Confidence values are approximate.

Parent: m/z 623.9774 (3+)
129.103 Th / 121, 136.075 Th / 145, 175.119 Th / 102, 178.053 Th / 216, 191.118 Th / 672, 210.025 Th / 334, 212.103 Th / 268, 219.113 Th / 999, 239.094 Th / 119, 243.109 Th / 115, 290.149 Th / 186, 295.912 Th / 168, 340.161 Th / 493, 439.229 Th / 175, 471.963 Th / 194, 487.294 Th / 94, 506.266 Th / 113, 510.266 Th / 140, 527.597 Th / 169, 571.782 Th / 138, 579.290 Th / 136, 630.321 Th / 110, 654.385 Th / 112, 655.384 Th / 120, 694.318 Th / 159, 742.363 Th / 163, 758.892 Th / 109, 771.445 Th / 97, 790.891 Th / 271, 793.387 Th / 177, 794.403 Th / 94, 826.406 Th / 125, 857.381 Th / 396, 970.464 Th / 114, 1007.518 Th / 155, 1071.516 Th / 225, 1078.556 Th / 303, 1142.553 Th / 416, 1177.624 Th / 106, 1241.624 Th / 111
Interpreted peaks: 175.119: y1+ +R; 579.290: y4+ +M(+15.99)KE; 694.318: y5+ +D; 857.381: y6+ +Y; 970.464: y7+ +I; 1071.516: y8+ +T; 1142.553: y9+ +A; 571.782: y9++; 1241.624: y10+ +V; 742.363: y12++ +NQ; 790.891: y13++ +P; 527.597: y13+++; 826.406: y14++ +A; 219.113: b2+ +FA; 290.149: b3+ +A; 630.321: y5-CH4SO+; 793.387: y6-CH4SO+; 1007.518: y8-CH4SO+; 1078.556: y9-CH4SO+; 1177.624: y10-CH4SO+; 758.892: y13-CH4SO++; 191.118: a2+; 212.103: int PN; 243.109: int NQ; 340.161: int PNQ; 439.229: int PNQV; 510.266: int PNQVA; 136.075: immonium Y
Top candidate: FAAPNQVATIYDM(+15.99)KER
Assignment confidence: 99%
Alternatives: none close
Theoretical neutral mass: 1868.9091 Da
Intensity explained: 79%
Backbone bonds with an ion: 11 of 15
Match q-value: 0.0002
Neutral mass: 1868.910 Da
Residues whose order the peaks leave open: F1-A2, N5-Q6, M13-E15

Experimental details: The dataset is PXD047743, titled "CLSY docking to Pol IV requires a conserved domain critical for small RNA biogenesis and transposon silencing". Sample organism: Arabidopsis thaliana. Recorded for this sample: material: flowers, immunoprecipitated. Digestion of the proteins employed trypsin. Acquisition was done on Q Exactive.